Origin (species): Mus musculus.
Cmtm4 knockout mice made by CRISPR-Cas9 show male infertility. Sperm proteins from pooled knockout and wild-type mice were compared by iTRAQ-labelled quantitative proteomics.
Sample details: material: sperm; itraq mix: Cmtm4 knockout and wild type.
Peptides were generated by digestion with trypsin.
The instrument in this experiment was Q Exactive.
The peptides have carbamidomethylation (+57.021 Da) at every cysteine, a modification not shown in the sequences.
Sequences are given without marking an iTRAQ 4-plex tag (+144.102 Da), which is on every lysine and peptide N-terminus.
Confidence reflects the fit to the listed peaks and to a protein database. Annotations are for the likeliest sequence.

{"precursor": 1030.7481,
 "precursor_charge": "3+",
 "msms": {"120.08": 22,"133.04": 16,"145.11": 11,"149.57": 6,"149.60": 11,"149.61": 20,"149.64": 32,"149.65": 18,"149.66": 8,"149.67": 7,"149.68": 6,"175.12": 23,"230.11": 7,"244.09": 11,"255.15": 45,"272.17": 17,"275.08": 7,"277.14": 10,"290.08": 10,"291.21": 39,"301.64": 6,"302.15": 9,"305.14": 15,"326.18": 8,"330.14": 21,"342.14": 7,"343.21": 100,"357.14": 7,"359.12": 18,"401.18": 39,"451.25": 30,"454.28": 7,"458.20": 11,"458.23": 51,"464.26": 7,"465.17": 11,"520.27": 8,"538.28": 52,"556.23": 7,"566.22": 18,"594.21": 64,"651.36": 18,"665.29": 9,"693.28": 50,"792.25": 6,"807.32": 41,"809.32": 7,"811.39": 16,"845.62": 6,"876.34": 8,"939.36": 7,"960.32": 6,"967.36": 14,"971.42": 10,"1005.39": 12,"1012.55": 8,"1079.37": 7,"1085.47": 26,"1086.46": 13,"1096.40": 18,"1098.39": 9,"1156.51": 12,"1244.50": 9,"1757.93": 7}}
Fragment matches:
  291.21 y1 +K
  451.25 y2 +C
  538.28 y3 +S
  651.36 y4 +L
  326.18 y4²⁺
  811.39 y5 +C
  971.42 y6 +C
  1085.47 y8 +GG
  1156.51 y9 +A
  305.14 b1 +C
  465.17 b2 +C
  594.21 b3 +E
  693.28 b4 +V
  807.32 b5 +N
  967.36 b6 +C
  1096.40 b7 +E
  520.27 y3-H2O
  1079.37 b7-NH3
  277.14 a1
  566.22 a3
  665.29 a4
  939.36 a6
  230.11 int. TQ
  275.08 int. NC
  290.08 int. CE
  120.08 imm(F)
  133.04 imm(C(cam))
  145.11 cleaved tag
Assignment: CCEVNCEFTQGSSCAAGGCCLSCK
Certainty: near certain
Competing matches: none in contention
Modifications: only the fixed ones; Formula: C113[13C]6H192N36[15N]2O44S7; Error: +2.7 ppm; Intensity explained: 49%; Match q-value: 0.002; Precursor neutral mass: 3089.222 Da; Order not shown by the fragments: F8-A15